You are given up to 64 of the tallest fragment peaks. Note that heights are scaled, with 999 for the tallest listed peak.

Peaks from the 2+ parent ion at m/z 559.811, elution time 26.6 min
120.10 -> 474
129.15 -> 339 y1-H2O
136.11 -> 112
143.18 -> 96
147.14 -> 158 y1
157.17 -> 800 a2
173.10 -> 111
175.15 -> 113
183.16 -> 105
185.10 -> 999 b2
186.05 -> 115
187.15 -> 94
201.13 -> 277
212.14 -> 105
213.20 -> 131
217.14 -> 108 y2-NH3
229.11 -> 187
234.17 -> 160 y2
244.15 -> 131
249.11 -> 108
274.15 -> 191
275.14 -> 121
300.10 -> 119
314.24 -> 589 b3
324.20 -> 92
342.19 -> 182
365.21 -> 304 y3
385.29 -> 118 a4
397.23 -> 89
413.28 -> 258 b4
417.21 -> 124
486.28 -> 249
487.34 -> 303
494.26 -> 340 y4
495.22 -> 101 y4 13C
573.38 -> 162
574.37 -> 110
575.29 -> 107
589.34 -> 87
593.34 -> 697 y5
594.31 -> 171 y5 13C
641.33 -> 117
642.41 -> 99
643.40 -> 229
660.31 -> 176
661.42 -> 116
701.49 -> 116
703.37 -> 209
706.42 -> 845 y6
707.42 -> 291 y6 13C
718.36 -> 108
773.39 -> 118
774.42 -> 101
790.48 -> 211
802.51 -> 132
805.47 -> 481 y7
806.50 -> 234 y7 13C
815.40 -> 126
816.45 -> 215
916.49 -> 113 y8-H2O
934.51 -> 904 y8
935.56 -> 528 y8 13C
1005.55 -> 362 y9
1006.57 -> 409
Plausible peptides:
1) LAEVIVEMSK	firm, 99%
Calculated monoisotopic mass: 1117.6053 Da
Backbone bonds with an ion: 9 of 9
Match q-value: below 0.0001
Protein: 4-hydroxybutyrate--CoA ligase [ADP-forming] (Nmar_0206, A9A1Y1)
Position in protein: 393-402
Order not shown by the fragments: none

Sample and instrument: In terms of species, the sample is from Nitrosopumilus maritimus SCM1. Recorded for this sample: strain: SCM1; material: whole cells; medium: trace metal clean medium with 1 mM ammonia. Digestion of the proteins employed trypsin. What were the spectra measured on? Orbitrap Fusion. MS2 resolution: low (0.5 m/z tolerance).